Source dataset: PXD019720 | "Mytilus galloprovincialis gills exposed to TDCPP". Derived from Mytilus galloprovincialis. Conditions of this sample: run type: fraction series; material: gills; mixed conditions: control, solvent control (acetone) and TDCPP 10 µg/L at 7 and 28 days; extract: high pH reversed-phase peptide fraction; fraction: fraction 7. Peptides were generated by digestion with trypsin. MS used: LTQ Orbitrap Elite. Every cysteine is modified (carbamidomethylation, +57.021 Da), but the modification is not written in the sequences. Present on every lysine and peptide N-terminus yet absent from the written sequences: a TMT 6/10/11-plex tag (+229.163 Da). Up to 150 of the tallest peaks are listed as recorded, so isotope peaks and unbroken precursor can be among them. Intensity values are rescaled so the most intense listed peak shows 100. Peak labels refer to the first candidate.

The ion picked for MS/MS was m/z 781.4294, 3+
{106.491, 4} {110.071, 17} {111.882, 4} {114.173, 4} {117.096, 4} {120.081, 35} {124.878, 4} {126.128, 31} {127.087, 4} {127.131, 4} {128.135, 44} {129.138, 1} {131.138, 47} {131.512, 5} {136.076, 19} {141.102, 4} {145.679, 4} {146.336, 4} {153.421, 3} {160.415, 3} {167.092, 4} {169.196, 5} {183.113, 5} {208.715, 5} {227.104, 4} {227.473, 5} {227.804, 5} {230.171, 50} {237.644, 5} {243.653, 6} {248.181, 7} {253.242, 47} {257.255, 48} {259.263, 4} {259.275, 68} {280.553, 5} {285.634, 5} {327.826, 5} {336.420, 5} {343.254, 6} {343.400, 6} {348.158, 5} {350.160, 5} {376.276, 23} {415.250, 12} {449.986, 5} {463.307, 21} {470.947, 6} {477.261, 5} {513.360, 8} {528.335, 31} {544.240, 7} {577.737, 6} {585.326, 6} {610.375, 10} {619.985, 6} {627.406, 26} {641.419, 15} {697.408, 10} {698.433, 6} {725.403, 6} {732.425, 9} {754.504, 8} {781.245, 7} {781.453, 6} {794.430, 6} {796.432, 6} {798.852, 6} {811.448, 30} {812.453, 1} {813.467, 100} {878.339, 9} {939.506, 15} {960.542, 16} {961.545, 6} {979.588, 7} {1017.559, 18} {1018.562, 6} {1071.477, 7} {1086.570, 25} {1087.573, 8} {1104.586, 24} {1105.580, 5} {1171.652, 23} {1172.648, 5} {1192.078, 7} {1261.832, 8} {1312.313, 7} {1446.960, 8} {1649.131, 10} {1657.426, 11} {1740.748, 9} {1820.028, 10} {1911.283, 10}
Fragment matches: 376.276: y1, 463.307: y2, 610.375: y3, 697.408: y4, 811.448: y5, 939.506: y6, 415.250: b2, 528.335: b3, 627.406: b4, 698.433: b5, 813.467: b6, 960.542: b7, 1017.559: b8, 1104.586: b9, 794.430: y5-NH3, 796.432: b6-NH3, 1086.570: b9-H2O, 120.081: immonium F, 230.171: cleaved tag, 126.128: reporter ion, 127.131: reporter ion, 128.135: reporter ion, 129.138: reporter ion, 131.138: reporter ion, 812.453: y5 iso1, 961.545: b7 iso1, 1018.562: b8 iso1, 1087.573: b9-H2O iso1, 1105.580: b9 iso1
Candidates, best first:
1) NALVADFGSLSVQNSFSK [very strong]
Mods: only the fixed ones
Calculated mass: 2341.2684 Da
Bond coverage: 14 of 17
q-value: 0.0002
Measured neutral mass: 2341.266 Da